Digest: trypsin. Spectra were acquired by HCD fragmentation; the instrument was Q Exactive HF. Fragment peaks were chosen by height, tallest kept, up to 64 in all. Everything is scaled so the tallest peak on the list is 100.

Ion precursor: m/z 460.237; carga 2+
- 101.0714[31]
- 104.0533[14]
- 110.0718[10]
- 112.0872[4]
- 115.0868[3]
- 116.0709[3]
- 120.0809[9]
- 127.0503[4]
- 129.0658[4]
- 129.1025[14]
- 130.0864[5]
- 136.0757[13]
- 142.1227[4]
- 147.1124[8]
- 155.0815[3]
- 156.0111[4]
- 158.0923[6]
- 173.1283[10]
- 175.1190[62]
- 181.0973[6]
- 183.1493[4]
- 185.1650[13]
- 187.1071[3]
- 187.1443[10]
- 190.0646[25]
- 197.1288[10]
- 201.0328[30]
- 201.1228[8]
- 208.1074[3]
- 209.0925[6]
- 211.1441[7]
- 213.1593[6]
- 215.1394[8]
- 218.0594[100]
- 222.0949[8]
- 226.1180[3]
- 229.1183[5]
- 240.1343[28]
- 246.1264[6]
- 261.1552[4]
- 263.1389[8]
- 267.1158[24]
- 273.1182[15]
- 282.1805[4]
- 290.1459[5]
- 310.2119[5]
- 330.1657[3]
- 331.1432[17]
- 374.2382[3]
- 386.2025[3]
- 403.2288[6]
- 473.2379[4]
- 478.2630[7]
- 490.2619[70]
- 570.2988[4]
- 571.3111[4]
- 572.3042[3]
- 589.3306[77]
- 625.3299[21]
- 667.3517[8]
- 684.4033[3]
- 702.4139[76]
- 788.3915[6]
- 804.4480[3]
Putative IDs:
  GC[Carbamidomethyl]LVSIDR (0.99)
Formula: C37H66N12O13S | Calculated monoisotopic mass: 918.4593 Da | Explained intensity: 59% | Bond coverage: 6 of 7 | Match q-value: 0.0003 | Order taken from the database: G1-C2
Labelled peaks:
112.0872  Imm-R-NH3
158.0923  y1-NH3
173.1283  int. SI-CO
175.1190  y1
185.1650  int. LV-CO
187.1071  int. VS
190.0646  a2
201.1228  int. SI
213.1593  int. LV
218.0594  b2
229.1183  int. ID
273.1182  y2-NH3
290.1459  y2
331.1432  b3
386.2025  y3-NH3
403.2288  y3
473.2379  y4-NH3
490.2619  y4
572.3042  y5-NH3
589.3306  y5
684.4033  y6-H2O
702.4139  y6